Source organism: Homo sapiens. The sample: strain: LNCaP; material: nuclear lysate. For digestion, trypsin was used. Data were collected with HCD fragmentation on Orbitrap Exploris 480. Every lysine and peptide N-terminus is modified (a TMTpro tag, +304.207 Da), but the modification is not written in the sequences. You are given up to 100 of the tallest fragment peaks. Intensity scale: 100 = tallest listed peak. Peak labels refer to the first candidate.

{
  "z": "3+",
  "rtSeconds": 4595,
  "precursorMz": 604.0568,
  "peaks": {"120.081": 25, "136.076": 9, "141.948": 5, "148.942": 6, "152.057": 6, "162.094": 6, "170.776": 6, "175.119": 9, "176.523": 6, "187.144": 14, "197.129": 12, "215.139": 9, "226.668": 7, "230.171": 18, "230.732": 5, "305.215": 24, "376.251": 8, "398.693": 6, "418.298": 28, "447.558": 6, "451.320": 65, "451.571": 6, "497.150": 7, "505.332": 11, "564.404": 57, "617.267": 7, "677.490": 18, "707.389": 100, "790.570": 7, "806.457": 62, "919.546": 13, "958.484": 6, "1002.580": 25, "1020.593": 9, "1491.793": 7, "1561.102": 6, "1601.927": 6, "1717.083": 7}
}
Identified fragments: int. LT-CO 187.14, int. LT-H2O 197.13, int. LT 215.14, whole tag 305.22, b(1) 418.30, y(1) 451.32, b(2) 505.33, y(2) 564.40, y(3) 677.49, b(4) 707.39, y(4) 790.57, b(5) 806.46, b(6) 919.55, b(7)-H2O 1002.58, b(7) 1020.59
Candidate: LSSDVLTLLIK
Match confidence: 0.99
Precursor error: +0.7 ppm; Share of listed intensity explained: 72%; Cleavages seen: 9 of 10; Species: Homo sapiens; Precursor neutral mass: 1809.149 Da; Stretches of unproven order: S3-D4